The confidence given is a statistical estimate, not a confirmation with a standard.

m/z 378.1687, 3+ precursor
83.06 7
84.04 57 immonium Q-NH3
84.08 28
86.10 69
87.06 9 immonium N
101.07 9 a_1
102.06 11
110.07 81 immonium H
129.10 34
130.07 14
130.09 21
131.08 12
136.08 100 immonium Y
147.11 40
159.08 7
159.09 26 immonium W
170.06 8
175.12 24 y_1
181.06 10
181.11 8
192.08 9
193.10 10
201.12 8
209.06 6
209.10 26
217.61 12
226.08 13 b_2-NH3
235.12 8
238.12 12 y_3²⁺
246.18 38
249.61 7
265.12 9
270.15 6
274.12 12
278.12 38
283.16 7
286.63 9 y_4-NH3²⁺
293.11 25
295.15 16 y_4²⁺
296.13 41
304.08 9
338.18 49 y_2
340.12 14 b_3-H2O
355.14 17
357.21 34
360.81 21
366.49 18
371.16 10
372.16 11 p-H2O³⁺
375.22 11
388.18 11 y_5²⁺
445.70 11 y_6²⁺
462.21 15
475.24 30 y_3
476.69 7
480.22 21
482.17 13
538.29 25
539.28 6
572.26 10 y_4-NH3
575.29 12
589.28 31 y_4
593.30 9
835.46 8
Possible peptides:
* QNDWNHYR	near certain
Modified residues: none
Theoretical neutral mass: 1131.4846 Da
Explained intensity: 41%
Bonds covered: 6 of 7
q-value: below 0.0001
Precursor neutral mass: 1131.484 Da
Likely also present: SAHPSLYEVK, charge 3, m/z 377.53; its peaks: y_1 147.11, b_2 159.08, y_2 246.18, b_3 296.13, y_3 375.22, b_5 480.22, y_4 538.29, b_6 593.30, y_7 835.46

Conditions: Sample species: Maribacter sp. MAR_2009_72. The protein sample was treated with trypsin for digestion. Mass spectrometer Q Exactive HF, fragmentation HCD.